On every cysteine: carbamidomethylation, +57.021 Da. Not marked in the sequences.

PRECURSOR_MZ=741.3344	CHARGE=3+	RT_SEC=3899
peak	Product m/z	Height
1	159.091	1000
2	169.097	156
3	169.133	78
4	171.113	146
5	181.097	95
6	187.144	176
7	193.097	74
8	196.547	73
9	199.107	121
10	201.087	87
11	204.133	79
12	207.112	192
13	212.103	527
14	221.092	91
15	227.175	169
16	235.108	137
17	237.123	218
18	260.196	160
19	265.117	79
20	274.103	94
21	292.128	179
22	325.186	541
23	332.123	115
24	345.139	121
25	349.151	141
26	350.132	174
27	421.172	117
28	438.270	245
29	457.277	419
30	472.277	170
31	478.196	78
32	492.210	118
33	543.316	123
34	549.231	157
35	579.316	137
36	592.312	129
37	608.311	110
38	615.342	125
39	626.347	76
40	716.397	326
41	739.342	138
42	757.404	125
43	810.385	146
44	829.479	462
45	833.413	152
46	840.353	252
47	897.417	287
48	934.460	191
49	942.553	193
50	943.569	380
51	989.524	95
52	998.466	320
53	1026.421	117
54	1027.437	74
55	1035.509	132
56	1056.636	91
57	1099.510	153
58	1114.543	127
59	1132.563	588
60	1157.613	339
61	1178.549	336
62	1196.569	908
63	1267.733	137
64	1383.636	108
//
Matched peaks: 260.196 y2 +KL, 592.312 y6, 739.342 y7 +M[+15.9949], 810.385 y8 +A, 897.417 y9 +S, 998.466 y10 +T, 1099.510 y11 +T, 1196.569 y12 +P, 235.108 b2 +FS, 350.132 b3 +D, 421.172 b4 +A, 492.210 b5 +A, 549.231 b6 +G, 840.353 b8 +YQ, 833.413 y9-CH4SO, 934.460 y10-CH4SO, 1035.509 y11-CH4SO, 1132.563 y12-CH4SO, 1178.549 y12-H2O, 332.123 b3-H2O, 207.112 a2, 274.103 int. SDA, 292.128 int. AGY, 345.139 int. SDAA, 349.151 int. GYQ, 159.091 imm. W
Best candidate: FSDAAGYQWPTTSAM[+15.9949]GSGMKL, probability 0.85; FSDAAGYQWPTTSAMGSGM[+15.9949]KL, probability 0.10
Elemental formula: C97H144N24O32S2 | Precursor mass error: -0.3 ppm | Protein's organism: Sordaria macrospora
Probable second peptide in the scan: TLPNIIITGTPGVGK, charge 2, m/z 740.94; its peaks: 204.133 y2, 457.277 y5, 615.342 y7, 716.397 y8, 829.479 y9

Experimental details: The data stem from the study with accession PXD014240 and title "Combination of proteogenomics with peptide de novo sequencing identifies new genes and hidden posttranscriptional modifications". The biological material was derived from Sordaria macrospora. Recorded for this sample: strain: R19027 (wild type); genotype: wild type; genome: PRJNA391581; material: mycelium; time: 7 days; medium: BMM liquid medium; method: trypsin digestion, pH 8. Proteolysis: trypsin.